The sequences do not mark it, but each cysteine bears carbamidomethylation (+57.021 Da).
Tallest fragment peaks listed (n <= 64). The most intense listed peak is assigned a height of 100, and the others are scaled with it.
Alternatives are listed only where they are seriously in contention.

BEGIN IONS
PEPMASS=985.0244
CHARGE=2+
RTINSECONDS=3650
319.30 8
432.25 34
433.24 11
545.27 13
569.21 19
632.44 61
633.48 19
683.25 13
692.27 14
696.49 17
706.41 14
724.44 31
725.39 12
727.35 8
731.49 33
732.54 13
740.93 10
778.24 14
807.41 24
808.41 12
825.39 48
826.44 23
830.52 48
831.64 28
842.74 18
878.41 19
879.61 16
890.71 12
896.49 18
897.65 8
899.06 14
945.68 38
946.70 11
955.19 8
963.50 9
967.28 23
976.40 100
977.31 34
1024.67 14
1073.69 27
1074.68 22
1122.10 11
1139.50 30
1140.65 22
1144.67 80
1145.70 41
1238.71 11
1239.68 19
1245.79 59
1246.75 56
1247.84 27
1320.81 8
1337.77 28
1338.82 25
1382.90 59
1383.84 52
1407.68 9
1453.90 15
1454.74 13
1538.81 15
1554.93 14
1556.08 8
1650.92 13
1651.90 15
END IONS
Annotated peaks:
- 319.30: y3
- 432.25: y4
- 545.27: y5
- 632.44: y6
- 731.49: y7
- 830.52: y8
- 945.68: y9
- 1073.69: y10
- 1144.67: y11
- 1245.79: y12
- 1382.90: y13
- 1453.90: y14
- 1554.93: y15
- 778.24: y15++
- 842.74: y16++
- 899.06: y17++
- 724.44: b7
- 825.39: b8
- 896.49: b9
- 1024.67: b10
- 1139.50: b11
- 1238.71: b12
- 1337.77: b13
- 1650.92: b16
- 706.41: b7-H2O
- 807.41: b8-H2O
- 878.41: b9-H2O
- 1320.81: b13-NH3
- 1407.68: b14-NH3
- 696.49: a7
- 976.40: precursor-H2O++
- 433.24: y4 iso1
- 633.48: y6 iso1
- 725.39: b7 iso1
- 732.54: y7 iso1
- 808.41: b8-H2O iso1
- 826.44: b8 iso1
- 831.64: y8 iso1
- 897.65: b9 iso1
- 946.70: y9 iso1
- 1074.68: y10 iso1
- 1140.65: b11 iso1
- 1145.70: y11 iso1
- 1246.75: y12 iso1
- 1338.82: b13 iso1
- 1383.84: y13 iso1
- 1454.74: y14 iso1
- 1556.08: y15 iso1
- 1651.90: b16 iso1
Sequence: TALETAHTAQDVVSILSGR (near certain)
Elemental formula: C83H141N25O30
Theoretical neutral mass: 1968.0276 Da
Mass error: +3.4 ppm
Backbone bonds with an ion: 15 of 18
From protein: Ascorbate-specific PTS system EIIA component (L860_07625, A0A9X5LTV5)
Protein positions: 131-149
Protein's organism: Cutibacterium granulosum

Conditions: The sample under study is from Cutibacterium granulosum DSM 20700. Protease used: trypsin. Fragmentation was carried out by CID, with Orbitrap Fusion Lumos as the instrument. Fragment tolerance: 0.5 m/z.